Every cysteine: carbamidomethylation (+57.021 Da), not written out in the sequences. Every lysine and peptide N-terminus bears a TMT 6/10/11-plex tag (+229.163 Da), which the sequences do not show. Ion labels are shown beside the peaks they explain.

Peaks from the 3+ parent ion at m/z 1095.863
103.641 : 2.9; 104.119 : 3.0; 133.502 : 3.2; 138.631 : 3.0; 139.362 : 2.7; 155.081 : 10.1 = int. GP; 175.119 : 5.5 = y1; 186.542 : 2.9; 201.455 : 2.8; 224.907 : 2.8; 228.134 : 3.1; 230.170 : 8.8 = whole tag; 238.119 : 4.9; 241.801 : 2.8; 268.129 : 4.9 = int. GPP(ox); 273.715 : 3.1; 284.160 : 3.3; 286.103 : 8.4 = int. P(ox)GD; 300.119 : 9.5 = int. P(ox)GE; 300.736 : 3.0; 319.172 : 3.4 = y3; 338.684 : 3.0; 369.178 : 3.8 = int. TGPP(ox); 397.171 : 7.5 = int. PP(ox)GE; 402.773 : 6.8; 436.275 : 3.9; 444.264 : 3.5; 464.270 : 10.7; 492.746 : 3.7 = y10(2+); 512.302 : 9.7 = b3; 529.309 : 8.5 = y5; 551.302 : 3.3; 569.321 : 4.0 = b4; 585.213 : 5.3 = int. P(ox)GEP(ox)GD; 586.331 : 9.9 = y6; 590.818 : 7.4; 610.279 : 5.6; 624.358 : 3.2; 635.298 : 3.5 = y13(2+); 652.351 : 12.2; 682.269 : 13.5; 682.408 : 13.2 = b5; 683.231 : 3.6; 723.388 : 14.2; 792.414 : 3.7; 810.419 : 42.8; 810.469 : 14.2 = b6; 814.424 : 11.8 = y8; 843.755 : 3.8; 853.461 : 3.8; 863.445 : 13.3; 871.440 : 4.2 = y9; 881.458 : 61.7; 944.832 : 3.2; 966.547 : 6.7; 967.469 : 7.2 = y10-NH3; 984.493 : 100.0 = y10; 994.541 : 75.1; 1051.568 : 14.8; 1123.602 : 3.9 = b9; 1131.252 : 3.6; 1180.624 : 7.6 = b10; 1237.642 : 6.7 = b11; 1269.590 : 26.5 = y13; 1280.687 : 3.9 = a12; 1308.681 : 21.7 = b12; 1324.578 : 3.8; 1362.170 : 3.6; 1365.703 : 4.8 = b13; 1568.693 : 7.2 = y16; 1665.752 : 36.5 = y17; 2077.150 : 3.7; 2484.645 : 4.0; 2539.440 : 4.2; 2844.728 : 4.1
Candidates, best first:
1. GPQGLQGQQGGAGPTGPP(ox)GEP(ox)GDP(ox)GPMGPIGSR: 0.70
Observed mass: 3284.567 Da

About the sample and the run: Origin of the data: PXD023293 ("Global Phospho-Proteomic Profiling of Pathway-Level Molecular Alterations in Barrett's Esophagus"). Sample from Homo sapiens. Sample details: material: esophageal biopsy; multiplexed: Barrett's esophagus, paired adjacent normal and non-Barrett's control biopsies. enzyme=trypsin. The measurements were made on Q Exactive HF-X. These are deconvoluted peaks, so an ion of higher charge, the precursor included, can appear at its 1+ m/z.